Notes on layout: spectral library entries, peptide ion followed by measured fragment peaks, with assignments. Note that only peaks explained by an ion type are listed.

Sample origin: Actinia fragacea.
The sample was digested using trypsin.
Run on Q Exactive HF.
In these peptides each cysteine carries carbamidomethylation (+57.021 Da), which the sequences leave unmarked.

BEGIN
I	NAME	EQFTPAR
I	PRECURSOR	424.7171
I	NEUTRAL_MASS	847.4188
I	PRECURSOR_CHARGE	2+
"mass/charge","rel. int.","Annotation"
"101.071","4","Imm-Q"
"102.055","19","a1+"
"120.081","49","Imm-F"
"158.092","3","y1-NH3+"
"169.096","3","internal PA"
"175.118","32","y1+"
"221.128","15","internal FT-CO"
"222.631","3","y4++"
"231.112","5","internal FT-H2O"
"240.097","38","b2-H2O+"
"241.082","6","b2-NH3+"
"246.156","5","y2+"
"249.123","11","internal FT"
"258.108","10","b2+"
"325.196","3","y3-H2O+"
"326.181","14","y3-NH3+"
"343.208","100","y3+"
"351.190","7","y6-H2O++"
"387.164","7","b3-H2O+"
"444.255","37","y4+"
"488.212","4","b4-H2O+"
"573.313","10","y5-H2O+"
"591.323","83","y5+"
"702.355","9","y6-NH3+"
END
Match confidence: almost certain, 99%

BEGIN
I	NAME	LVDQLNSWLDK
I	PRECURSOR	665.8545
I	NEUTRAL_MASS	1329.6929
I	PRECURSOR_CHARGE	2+
"mass/charge","rel. int.","Annotation"
"101.071","5","Imm-Q"
"129.102","19","y1-H2O+"
"130.086","6","y1-NH3+"
"147.112","18","y1+"
"159.091","23","Imm-W"
"185.164","100","a2+"
"213.159","36","b2+"
"215.102","6","internal VD"
"228.133","7","internal LN"
"244.092","16","internal DQ"
"244.128","4","y2-H2O+"
"262.139","18","y2+"
"274.118","7","internal SW"
"328.184","7","b3+"
"343.160","4","internal VDQ"
"357.176","4","internal DQL"
"370.152","4","internal NSW-H2O"
"375.223","10","y3+"
"388.159","12","internal NSW"
"456.245","6","b4+"
"561.298","11","y4+"
"648.331","18","y5+"
"762.375","30","y6+"
"875.460","27","y7+"
"986.491","12","y8-NH3+"
"1003.515","10","y8+"
"1101.505","8","y9-NH3+"
"1118.543","80","y9+"
"1217.611","9","y10+"
END
Match confidence: almost certain, 99%

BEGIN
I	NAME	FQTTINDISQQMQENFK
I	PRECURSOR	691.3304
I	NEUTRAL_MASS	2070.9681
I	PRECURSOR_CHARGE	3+
"mass/charge","rel. int.","Annotation"
"101.071","34","Imm-Q"
"104.053","17","Imm-M"
"120.080","100","Imm-F"
"129.102","14","y1-H2O+"
"147.112","37","y1+"
"259.107","16","b2-NH3+"
"276.133","51","b2+"
"294.179","16","y2+"
"343.160","22","internal IND"
"408.223","21","y3+"
"537.264","30","y4+"
"573.297","13","b5-H2O+"
"591.309","15","b5+"
"648.297","15","y5-NH3+"
"665.318","26","y5+"
"796.362","35","y6+"
"820.382","27","b7+"
"907.395","22","y7-NH3+"
"924.417","29","y7+"
"1122.482","13","y9-NH3+"
"1139.504","59","y9+"
END
Match confidence: almost certain, 99%

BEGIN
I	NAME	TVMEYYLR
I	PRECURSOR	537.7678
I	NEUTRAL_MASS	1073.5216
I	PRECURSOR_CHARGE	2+
"mass/charge","rel. int.","Annotation"
"102.055","5","Imm-E"
"104.053","15","Imm-M"
"136.075","36","Imm-Y"
"173.128","100","a2+"
"175.118","22","y1+"
"183.112","11","b2-H2O+"
"201.123","36","b2+"
"424.151","7","internal MEY"
"614.328","20","y4+"
"743.368","14","y5+"
"874.410","57","y6+"
END
Match confidence: almost certain, 98%

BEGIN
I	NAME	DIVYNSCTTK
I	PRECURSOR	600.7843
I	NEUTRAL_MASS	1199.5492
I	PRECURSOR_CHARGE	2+
"mass/charge","rel. int.","Annotation"
"129.102","12","y1-H2O+"
"133.043","6","Imm-C(cam)"
"136.075","22","Imm-Y"
"147.112","8","y1+"
"201.122","100","a2+"
"229.117","55","b2+"
"235.143","12","internal VY-CO"
"248.160","5","y2+"
"263.138","6","internal VY"
"278.112","3","internal YN"
"328.185","12","b3+"
"349.206","7","y3+"
"509.236","7","y4+"
"596.267","14","y5+"
"710.310","34","y6+"
"856.345","6","y7-NH3+"
"873.372","66","y7+"
"972.437","35","y8+"
END
Match confidence: almost certain, 99%

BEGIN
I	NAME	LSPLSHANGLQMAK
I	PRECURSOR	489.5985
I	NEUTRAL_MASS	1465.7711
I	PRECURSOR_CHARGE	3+
"mass/charge","rel. int.","Annotation"
"101.071","23","Imm-Q"
"104.053","33","Imm-M"
"110.071","44","Imm-H"
"129.102","100","y1-H2O+"
"130.086","51","y1-NH3+"
"147.112","82","y1+"
"173.128","46","a2+"
"201.123","54","b2+"
"218.150","14","y2+"
"338.182","18","internal LSH"
"422.891","24","y12+++"
"485.250","13","y9++"
"528.764","33","y10++"
"585.306","24","y11++"
"630.323","18","y6-NH3+"
"633.834","34","y12++"
"761.394","24","y7+"
"832.433","28","y8+"
"1056.518","18","y10+"
END
Match confidence: almost certain, 99%